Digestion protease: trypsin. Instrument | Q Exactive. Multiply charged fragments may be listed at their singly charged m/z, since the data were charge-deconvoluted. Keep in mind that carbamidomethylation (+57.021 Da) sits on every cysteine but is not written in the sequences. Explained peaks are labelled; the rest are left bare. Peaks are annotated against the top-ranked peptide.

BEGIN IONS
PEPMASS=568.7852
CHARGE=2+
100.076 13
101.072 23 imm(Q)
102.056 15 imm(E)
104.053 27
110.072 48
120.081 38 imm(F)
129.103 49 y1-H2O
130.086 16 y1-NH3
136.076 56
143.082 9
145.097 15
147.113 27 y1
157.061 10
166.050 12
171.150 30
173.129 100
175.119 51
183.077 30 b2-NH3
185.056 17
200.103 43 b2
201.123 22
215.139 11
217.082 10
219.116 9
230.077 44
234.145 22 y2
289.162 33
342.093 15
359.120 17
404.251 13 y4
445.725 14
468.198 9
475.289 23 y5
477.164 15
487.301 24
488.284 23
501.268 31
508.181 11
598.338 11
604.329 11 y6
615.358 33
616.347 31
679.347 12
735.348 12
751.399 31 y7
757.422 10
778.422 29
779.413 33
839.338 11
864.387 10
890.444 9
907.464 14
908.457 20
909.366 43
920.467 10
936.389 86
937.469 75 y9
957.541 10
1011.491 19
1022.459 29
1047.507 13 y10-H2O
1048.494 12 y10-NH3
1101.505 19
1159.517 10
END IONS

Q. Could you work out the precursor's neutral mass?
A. It comes to 1135.556 Da, via (m/z − 1.00728) × 2.

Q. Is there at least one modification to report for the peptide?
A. No modification to report.

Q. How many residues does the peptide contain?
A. 11 residues long.

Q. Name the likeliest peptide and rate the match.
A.
1) AQGEFEAGISK - 99%

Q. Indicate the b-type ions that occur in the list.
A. b2.